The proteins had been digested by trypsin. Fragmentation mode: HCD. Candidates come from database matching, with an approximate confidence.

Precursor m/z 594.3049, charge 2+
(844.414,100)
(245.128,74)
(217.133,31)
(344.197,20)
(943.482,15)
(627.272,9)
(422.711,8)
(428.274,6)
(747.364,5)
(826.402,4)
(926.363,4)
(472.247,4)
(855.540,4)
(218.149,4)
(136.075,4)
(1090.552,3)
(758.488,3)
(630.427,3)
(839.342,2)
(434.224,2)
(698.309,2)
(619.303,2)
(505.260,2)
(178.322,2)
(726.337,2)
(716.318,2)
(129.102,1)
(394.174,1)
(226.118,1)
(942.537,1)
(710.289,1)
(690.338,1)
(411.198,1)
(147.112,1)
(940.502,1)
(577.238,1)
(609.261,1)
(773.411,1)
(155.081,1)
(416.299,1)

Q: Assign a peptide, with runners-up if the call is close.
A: {"PFVPGANATDAK": "99%"}

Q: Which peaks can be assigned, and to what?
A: 844.414: y9; 245.128: b2; 217.133: a2; 344.197: b3; 943.482: y10; 422.711: y9^2; 747.364: y8; 826.402: y9-H2O; 472.247: y10^2; 218.149: y2; 1090.552: y11; 434.224: y4; 619.303: y6; 505.260: y5; 129.102: y1-H2O; 226.118: int. PGA; 690.338: y7; 411.198: int. PGANA; 147.112: y1; 155.081: int. PG